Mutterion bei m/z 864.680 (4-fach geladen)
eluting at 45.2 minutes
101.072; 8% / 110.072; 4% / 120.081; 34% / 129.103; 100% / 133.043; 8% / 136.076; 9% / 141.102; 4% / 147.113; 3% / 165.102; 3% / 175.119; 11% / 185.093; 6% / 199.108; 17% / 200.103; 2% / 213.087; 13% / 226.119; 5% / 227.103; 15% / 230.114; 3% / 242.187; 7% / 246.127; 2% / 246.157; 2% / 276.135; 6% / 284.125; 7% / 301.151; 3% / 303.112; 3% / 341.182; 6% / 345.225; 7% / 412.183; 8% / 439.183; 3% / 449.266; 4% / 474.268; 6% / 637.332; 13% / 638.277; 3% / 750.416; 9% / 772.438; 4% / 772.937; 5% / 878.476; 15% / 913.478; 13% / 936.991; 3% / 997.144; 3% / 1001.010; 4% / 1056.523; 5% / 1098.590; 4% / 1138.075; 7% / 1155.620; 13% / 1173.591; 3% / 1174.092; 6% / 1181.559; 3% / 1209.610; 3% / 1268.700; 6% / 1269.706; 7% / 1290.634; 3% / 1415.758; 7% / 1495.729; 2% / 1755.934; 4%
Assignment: LKPEPDAQC[Carbamidomethyl]AAFQEDPDKFLGK[Carbamidomethyl]YLYEVAR (probable)
Backbone bonds with an ion: 16 of 28
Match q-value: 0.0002
Precursor neutral mass: 3454.691 Da
What each peak is:
101.072,imm Q
120.081,imm F
133.043,imm C(cam)
136.076,imm Y
175.119,y1
242.187,b2
246.157,y2
284.125,int(PDA)
303.112,int(C[Carbamidomethyl]AA)
341.182,int(PDK)
345.225,y3
412.183,int(PDAQ)
439.183,int(PEPD)
474.268,y4
637.332,y5
638.277,int(PEPDAQ)
750.416,y6
772.438,y12²⁺
772.937,y12²⁺ iso1
878.476,y14²⁺
913.478,y7
1098.590,y8
1138.075,y18²⁺
1155.620,y9
1173.591,y19²⁺
1174.092,y19²⁺ iso1
1181.559,b11
1268.700,y10
1269.706,y10 iso1
1415.758,y11
1755.934,y14

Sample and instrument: Species: Equus caballus. Synovial fluid from horses with varying osteoarthritis severity was analysed by label-free proteomics, both native and after ProteoMiner depletion. The study aims to find protein markers that stratify osteoarthritis severity. Sample details: material: synovial fluid; extract: native (no depletion). Digestion of the proteins employed trypsin. Acquired on Q Exactive.